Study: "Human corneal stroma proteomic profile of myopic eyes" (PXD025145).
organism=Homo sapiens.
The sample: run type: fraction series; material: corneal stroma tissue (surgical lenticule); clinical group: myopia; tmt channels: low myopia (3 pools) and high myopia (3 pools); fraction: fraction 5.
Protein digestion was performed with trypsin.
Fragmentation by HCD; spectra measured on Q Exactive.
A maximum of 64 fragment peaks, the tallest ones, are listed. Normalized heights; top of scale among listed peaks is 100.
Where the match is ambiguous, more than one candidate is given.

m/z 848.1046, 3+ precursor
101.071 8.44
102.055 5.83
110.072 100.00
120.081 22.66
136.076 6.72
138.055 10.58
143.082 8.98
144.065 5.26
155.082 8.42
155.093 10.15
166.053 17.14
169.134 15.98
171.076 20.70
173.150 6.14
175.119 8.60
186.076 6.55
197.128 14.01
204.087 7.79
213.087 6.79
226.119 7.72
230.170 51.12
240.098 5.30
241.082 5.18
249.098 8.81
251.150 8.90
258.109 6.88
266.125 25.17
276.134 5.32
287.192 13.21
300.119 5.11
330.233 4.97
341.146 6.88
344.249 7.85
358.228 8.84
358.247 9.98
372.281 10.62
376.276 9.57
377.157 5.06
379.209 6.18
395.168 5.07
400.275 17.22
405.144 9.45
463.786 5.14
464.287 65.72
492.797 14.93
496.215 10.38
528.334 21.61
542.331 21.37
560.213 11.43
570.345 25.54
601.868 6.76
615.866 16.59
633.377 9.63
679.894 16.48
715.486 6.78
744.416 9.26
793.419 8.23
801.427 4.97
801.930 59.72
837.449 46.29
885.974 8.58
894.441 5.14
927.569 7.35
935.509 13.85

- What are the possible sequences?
  1. [TMT6plex]-QK[TMT6plex]PDGVFQEDAPVIHQEM[Oxidation] (confidence 99%)

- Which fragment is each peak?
  101.07,Q immonium
102.06,E immonium
110.07,H immonium
120.08,F immonium
166.05,y1
169.13,internal PV-CO
197.13,internal PV
213.09,internal PD
230.17,cleaved tag
240.10,internal QE-H2O
251.15,internal IH
258.11,internal QE
266.13,internal HQ
276.13,internal FQ
330.23,a1
358.23,b1
358.25,b2 2+
377.16,internal HQE-H2O
379.21,internal IHQ
395.17,internal HQE
405.14,y3-H2O
464.29,b4 2+
492.80,b5 2+
496.22,y4-CH4SO
542.33,b6 2+
560.21,y4
570.35,internal K[TMT6plex]PD
615.87,b7 2+
679.89,b8 2+
715.49,b2
744.42,b9 2+
793.42,b10-NH3 2+
801.93,b10 2+
837.45,b11 2+
885.97,b12 2+
927.57,b4
935.51,b13 2+

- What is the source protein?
  Complement C3 (C3, P01024), residues 1112 to 1129.

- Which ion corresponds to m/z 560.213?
  The signal at m/z 560.213 corresponds to y4, namely the last 4 residues (HQEM), charge 1+.

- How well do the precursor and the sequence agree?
  m/z (calc) = 848.1052; error = -0.8 ppm.